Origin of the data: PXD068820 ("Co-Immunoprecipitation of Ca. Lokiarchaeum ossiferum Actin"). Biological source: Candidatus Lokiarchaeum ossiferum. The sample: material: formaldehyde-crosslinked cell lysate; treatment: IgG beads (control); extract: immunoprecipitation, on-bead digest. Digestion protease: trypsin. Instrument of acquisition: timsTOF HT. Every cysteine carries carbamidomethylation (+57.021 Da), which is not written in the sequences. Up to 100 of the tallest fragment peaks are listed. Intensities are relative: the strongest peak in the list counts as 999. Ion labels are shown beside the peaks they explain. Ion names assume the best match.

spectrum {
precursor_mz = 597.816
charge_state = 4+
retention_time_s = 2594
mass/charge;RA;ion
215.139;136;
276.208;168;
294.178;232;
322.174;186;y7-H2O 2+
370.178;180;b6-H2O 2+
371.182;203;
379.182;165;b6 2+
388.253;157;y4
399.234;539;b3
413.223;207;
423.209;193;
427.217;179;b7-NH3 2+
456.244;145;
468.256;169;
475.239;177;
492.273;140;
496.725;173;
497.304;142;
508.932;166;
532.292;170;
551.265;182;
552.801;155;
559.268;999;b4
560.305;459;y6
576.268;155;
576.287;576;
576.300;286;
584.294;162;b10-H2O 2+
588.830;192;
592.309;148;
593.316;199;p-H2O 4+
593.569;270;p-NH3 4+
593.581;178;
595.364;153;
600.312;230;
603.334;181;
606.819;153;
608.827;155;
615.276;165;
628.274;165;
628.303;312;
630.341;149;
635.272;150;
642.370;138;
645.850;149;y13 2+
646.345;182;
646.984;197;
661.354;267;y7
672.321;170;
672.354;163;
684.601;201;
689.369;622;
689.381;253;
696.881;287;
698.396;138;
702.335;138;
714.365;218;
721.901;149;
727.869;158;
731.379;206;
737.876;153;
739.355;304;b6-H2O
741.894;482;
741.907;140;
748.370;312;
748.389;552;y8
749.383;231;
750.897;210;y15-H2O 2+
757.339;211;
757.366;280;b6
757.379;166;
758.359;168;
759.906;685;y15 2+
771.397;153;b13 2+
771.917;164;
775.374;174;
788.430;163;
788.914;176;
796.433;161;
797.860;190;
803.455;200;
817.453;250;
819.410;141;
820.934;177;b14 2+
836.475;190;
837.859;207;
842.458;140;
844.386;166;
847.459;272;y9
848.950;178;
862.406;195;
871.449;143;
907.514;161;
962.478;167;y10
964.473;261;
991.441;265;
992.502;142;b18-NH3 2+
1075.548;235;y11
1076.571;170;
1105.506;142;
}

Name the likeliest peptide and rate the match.
RLECPTLEVSKLDVSTGDIGAK (0.99)
Probable second peptide in the scan: LRENDFSEIITHYR (3+), giving y3 (475.239), y4 (576.287), b5 (628.303), y5 (689.369), b6 (775.374), b7 (862.406), b8 (991.441)